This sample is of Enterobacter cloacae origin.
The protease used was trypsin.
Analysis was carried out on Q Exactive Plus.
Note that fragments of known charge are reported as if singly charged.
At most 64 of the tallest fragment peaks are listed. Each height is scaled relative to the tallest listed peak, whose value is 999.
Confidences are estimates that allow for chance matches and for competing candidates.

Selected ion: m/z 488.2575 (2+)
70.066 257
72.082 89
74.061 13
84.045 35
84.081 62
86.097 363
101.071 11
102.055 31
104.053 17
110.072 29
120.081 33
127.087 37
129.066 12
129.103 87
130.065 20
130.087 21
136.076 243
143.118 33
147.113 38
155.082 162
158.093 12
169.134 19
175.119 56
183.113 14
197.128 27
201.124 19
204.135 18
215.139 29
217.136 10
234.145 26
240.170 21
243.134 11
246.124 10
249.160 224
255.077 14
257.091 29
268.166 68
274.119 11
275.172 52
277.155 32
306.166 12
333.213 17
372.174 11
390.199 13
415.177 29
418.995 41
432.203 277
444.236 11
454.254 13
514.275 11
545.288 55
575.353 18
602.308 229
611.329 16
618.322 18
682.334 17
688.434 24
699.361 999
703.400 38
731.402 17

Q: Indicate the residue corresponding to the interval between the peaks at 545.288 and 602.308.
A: With a residue mass of 57.021, glycine (G) matches the gap of 57.020.

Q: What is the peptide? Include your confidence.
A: LYPGLPC[+57.0215]R (99%)

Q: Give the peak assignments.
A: 699.361 y6 | 86.097 immonium L/I | 432.203 y3 | 70.066 immonium P | 136.076 immonium Y | 602.308 y5 | 249.160 a2 | 155.082 PG internal | 268.166 PGL internal | 175.119 y1 | 545.288 y4 | 127.087 PG-CO internal | 277.155 b2 | 415.177 y3-NH3 | 682.334 y6-NH3 | 158.093 y1-NH3

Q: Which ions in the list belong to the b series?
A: b2.

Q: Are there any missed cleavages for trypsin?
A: Zero missed sites.

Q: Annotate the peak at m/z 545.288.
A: At m/z 545.288 the ion is y4, which denotes the last 4 residues (LPCR), charge 1+.

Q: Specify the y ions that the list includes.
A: y1, y3, y4, y5 and y6.